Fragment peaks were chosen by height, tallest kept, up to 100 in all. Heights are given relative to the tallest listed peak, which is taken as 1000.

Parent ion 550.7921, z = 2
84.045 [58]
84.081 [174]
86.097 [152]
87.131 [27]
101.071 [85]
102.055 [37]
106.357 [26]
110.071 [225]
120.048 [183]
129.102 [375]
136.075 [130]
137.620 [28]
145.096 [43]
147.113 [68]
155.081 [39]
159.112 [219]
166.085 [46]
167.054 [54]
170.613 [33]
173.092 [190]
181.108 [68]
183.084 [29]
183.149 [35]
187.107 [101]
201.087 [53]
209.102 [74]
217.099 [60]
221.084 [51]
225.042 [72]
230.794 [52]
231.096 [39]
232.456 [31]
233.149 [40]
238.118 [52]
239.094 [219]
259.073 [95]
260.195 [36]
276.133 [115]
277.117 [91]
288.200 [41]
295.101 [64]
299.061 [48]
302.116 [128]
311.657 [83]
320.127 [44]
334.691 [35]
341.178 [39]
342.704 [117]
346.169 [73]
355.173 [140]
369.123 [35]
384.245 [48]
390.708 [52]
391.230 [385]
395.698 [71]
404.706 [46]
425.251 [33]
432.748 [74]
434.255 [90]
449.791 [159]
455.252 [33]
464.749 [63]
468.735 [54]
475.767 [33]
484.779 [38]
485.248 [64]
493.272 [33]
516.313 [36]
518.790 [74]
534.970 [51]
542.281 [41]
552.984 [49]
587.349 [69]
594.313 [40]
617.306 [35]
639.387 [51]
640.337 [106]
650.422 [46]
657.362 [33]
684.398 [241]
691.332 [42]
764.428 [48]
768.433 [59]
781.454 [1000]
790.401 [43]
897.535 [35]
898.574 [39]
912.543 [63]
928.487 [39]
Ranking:
* ATM[Oxidation]PPAVERL (confidence 99%)
Mods: oxidation on M3
Calculated mass: 1099.5696 Da
Explained intensity: 38%
Taxon: Homo sapiens
Neutral mass: 1099.570 Da
Order taken from the database: A1-T2, V7-E8
Annotation: {"288.200": "y2", "516.313": "y4", "587.349": "y5", "684.398": "y6", "342.704": "y6 2+", "781.454": "y7", "391.230": "y7 2+", "928.487": "y8", "464.749": "y8 2+", "173.092": "b2", "320.127": "b3", "485.248": "b9 2+", "764.428": "y7-NH3", "432.748": "y8-CH4SO 2+", "155.081": "b2-H2O", "302.116": "b3-H2O", "145.096": "a2", "518.790": "parent-CH4SO 2+", "542.281": "parent-NH3 2+", "84.045": "imm(E-H2O)", "86.097": "imm(L/I)", "102.055": "imm(E)"}

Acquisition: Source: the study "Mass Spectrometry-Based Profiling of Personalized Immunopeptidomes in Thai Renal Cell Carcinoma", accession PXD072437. Sample from Homo sapiens. The sample: material: kidney tumour tissue; clinical group: renal cell carcinoma; extract: HLA class I immunopeptides (W6/32 immunoprecipitation); fraction: 3. These peptides were analyzed without prior protease digestion. Mass spectrometer: Q Exactive HF.